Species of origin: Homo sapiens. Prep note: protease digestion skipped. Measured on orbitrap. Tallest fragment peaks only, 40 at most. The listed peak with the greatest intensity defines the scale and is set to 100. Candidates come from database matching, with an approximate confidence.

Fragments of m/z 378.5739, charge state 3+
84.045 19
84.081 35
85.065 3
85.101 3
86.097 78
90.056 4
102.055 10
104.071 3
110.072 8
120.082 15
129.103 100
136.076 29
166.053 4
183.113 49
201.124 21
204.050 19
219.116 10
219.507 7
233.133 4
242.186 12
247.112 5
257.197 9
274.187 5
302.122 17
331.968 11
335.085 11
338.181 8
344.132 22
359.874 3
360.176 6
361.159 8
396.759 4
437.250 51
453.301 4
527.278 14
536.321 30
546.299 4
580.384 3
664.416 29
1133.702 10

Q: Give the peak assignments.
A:
y2 338.181
y3 437.250
y4 536.321
y5 664.416
y6++ 396.759
y7++ 453.301
b5-H2O 580.384
a1 102.055
a2 201.124
p 1133.702
immonium E-H2O 84.045
immonium K-NH3 84.081
immonium L/I 86.097
immonium Y 136.076

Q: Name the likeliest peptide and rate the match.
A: EVLKKVVRY (high, 99%)

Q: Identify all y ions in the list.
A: y2, y3, y4, y5, y6 and y7.

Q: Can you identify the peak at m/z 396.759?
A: The signal at m/z 396.759 corresponds to y6++, namely the last 6 residues (KKVVRY), charge 2+.